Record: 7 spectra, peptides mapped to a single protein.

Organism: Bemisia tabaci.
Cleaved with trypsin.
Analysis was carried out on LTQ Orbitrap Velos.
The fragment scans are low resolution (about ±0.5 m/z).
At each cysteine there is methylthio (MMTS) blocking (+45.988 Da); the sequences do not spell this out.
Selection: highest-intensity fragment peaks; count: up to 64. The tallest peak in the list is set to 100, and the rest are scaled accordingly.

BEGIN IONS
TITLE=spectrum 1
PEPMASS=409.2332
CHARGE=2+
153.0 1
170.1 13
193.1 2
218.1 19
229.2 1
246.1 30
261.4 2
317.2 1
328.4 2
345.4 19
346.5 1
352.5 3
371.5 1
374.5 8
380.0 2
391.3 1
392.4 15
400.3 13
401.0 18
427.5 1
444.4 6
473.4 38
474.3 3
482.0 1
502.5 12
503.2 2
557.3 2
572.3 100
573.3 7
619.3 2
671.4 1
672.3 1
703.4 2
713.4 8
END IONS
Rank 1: NMVVLNK
Match confidence: 0.99
Alternatives: none in contention
Assigned peaks:
y5 572.3
y4 473.4
b2 246.1
b3 345.4
a2 218.1
precursor-H2O 2+ 400.3
y3 374.5
y5 isotope 573.3
b4 444.4
y6 2+ 352.5
y4 isotope 474.3
b5 557.3

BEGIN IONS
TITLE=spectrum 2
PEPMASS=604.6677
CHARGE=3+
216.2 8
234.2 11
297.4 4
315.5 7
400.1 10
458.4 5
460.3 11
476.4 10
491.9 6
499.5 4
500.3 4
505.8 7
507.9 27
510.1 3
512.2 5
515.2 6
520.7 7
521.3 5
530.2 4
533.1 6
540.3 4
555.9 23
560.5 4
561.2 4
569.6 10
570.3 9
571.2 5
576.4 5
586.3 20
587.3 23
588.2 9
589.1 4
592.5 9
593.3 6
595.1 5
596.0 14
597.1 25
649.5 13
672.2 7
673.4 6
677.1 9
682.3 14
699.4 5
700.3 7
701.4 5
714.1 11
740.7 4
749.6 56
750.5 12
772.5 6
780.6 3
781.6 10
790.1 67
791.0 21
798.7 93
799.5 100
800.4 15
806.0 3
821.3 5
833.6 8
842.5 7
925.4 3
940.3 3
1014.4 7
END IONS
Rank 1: SKVAEKENKPIQPESK
Match confidence: 0.99
Alternatives: none in contention
Assigned peaks:
y7 798.7
b14 2+ 790.1
y13 2+ 749.6
b9 2+ 507.9
y11 2+ 649.5
y4 460.3
y2 234.2
y12 2+ 714.1
y12 3+ 476.4
y7 2+ 400.1
y5-H2O 570.3
b12 2+ 677.1
b15 2+ 833.6
b7 772.5
b5 515.2

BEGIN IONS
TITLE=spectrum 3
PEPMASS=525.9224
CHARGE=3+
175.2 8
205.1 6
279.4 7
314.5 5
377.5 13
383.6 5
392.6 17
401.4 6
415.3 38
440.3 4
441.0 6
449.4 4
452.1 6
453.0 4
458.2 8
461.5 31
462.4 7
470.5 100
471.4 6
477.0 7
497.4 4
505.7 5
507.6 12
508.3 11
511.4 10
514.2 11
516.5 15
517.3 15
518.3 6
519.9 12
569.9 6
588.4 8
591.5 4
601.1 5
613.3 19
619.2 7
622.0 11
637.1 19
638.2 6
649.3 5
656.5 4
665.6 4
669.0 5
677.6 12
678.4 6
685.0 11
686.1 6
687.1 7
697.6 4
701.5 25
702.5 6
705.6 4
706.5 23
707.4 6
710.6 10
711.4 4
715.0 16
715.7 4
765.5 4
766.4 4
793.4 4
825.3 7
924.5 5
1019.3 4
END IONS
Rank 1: FGESTDRPERPER
Match confidence: 0.99
Alternatives: none in contention
Assigned peaks:
y7 2+ 470.5
y10 3+ 415.3
y7-H2O 2+ 461.5
b12 2+ 701.5
b6 or b11 2+ 637.1
y6 2+ or b10 3+ 392.6
y12 2+ 715.0
y10 2+ 622.0
y1 175.2
b10 2+ 588.4
b2 205.1
b7 793.4

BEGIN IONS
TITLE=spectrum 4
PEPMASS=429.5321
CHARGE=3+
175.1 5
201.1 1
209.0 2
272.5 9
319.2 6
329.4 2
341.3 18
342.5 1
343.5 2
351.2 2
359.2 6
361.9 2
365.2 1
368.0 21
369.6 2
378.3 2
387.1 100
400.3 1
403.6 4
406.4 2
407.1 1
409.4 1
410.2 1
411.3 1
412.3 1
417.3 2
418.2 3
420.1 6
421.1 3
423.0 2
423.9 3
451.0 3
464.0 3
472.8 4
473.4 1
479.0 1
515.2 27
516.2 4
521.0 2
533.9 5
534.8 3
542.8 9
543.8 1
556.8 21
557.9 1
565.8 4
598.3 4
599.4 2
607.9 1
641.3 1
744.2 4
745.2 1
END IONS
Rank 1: ADRGDGGDRPDR
Match confidence: 0.99
Alternatives: none in contention
Assigned peaks:
y3 387.1
b5 515.2
y10 3+ 368.0
b11 2+ 556.8
y4 2+ 272.5
y1 175.1
b5 isotope 516.2
b8 744.2
y9 2+ 472.8
b8 isotope 745.2

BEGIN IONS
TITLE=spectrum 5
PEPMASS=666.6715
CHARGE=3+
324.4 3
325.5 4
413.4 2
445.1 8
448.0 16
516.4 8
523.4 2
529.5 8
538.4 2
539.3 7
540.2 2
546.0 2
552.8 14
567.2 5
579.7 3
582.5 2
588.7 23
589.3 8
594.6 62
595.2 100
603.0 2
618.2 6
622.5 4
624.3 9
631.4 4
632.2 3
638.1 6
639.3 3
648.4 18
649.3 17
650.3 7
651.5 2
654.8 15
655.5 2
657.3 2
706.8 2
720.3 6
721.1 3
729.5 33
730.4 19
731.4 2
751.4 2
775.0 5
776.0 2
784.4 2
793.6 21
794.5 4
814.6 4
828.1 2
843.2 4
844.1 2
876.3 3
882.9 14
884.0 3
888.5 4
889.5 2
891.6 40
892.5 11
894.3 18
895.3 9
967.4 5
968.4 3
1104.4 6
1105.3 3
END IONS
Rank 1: SEPVKPSIEHPEEPAHSK
Match confidence: 0.98
Alternatives: none in contention
Assigned peaks:
y16 3+ 594.6
y16 2+ 891.6
y13 2+ 729.5
y14 2+ 793.6
y8 894.3
y8 2+ 448.0
b10 2+ 552.8
y8 isotope 895.3
y9 2+ 516.4
y5 539.3
b10 1104.4
b9 967.4
b15 2+ 814.6
b9 isotope 968.4
y8-H2O 876.3
b10 isotope 1105.3
y5 isotope 540.2

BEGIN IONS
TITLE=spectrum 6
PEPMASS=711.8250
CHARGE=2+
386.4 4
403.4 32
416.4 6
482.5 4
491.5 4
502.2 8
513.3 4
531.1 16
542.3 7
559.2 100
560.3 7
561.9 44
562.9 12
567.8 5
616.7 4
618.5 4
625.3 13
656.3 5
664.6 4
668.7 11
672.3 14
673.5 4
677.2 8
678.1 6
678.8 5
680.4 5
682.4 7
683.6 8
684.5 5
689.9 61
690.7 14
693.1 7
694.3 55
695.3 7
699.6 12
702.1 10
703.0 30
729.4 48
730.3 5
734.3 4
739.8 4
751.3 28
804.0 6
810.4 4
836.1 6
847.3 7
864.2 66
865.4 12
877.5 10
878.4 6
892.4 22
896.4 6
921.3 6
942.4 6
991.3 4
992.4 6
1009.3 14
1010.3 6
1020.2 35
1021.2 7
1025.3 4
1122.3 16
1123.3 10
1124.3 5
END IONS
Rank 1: [Acetyl]-MDNQYGIGVNNR
Match confidence: 0.99
Alternatives: none in contention
Assigned peaks:
y5 559.2
b7 864.2
b5 694.3
y7 729.4
b9 1020.2
precursor-H2O 2+ 703.0
b6 751.3
y8 892.4
b4 531.1
y6 672.3
y11 2+ 625.3
b7 isotope 865.4
y4 502.2
b5-NH3 677.2
b5 isotope 695.3
b9 isotope 1021.2
b7-NH3 847.3
y5-NH3 542.3
y5 isotope 560.3
b8 921.3
a9 992.4
y7 isotope 730.3
y6 isotope 673.5

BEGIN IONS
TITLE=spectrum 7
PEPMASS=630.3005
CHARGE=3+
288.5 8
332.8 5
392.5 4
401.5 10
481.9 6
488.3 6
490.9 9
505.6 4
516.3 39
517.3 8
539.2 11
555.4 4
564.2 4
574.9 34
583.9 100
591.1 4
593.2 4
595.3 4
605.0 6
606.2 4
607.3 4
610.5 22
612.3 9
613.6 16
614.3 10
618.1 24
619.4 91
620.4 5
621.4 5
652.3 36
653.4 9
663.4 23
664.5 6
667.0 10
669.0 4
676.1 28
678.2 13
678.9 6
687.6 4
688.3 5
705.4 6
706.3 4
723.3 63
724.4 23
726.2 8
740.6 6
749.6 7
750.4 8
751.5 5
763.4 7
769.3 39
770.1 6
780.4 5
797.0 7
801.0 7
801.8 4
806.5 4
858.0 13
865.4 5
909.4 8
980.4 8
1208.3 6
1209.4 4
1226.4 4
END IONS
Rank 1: YDLFLAGEDDSFDILR
Match confidence: 0.99
Alternatives: none in contention
Assigned peaks:
y10 2+ 583.9
y11 2+ 619.4
b6 723.3
y4 516.3
b5 652.3
y10-H2O 2+ 574.9
y12 2+ 676.1
b6 isotope 724.4
y5 663.4
y11-H2O 2+ 610.5
b11 2+ 613.6
b15 2+ 858.0
b4 539.2
y12-H2O 2+ 667.0
b5 isotope 653.4
y8 2+ 490.9
b8 909.4
y4 isotope 517.3
y6 750.4
y8 980.4
y13 2+ 749.6
b6-H2O 705.4
y5 isotope 664.5
y7 865.4
b7 780.4
y9 2+ 555.4

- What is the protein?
  Hyaluronan/mRNA-binding protein domain-containing protein (BEMITA_LOCUS2887, A0A9P0EXT2).

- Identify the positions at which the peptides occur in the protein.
  MDNQYGIGVNNR (1-12), YDLFLAGEDDSFDILR (13-28), SKVAEKENKPIQPESK (40-55), FGESTDRPERPER (161-173), ADRGDGGDRPDR (241-252), NMVVLNK (429-435), SEPVKPSIEHPEEPAHSK (437-454).

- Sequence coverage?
  The sequence coverage is 94 of 520 residues, equal to 18%.